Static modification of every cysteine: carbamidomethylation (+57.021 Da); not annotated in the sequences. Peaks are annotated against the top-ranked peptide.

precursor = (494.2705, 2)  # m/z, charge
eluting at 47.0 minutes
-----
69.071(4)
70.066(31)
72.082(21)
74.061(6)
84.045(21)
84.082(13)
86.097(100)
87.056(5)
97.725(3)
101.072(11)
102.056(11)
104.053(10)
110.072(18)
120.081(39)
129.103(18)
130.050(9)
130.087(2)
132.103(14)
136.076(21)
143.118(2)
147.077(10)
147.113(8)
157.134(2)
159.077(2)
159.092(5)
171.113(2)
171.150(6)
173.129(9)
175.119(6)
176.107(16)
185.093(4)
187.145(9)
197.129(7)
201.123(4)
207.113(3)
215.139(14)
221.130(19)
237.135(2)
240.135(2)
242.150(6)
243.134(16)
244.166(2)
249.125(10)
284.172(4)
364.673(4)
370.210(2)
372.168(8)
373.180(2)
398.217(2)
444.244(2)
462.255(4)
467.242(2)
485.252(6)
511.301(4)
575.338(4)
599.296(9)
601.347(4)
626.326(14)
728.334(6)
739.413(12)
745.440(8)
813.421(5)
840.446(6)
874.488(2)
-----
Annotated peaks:
  74.061 immonium T
  84.082 immonium K-NH3
  86.097 immonium L/I
  87.056 immonium N
  110.072 immonium H
  120.081 immonium F
  129.103 y1-H2O
  130.087 y1-NH3
  147.113 y1
  221.130 a2
  249.125 b2
  284.172 y2
  370.210 y6 2+
  398.217 y3
  511.301 y4
  626.326 y5
  739.413 y6
Hits:
1) FTIDINHK: 98%
Chemical formula: C45H70N12O13
Mass error: +8.0 ppm
Residues the ladder does not order: F1-T2

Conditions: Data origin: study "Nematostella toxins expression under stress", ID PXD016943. Sampled organism(s): Nematostella vectensis. Sample conditions: material: whole polyps (3 females pooled); strain: North Carolina population; treatment: control (20 °C, normal conditions). Proteins were subjected to digestion with trypsin. Setup: Q Exactive, HCD.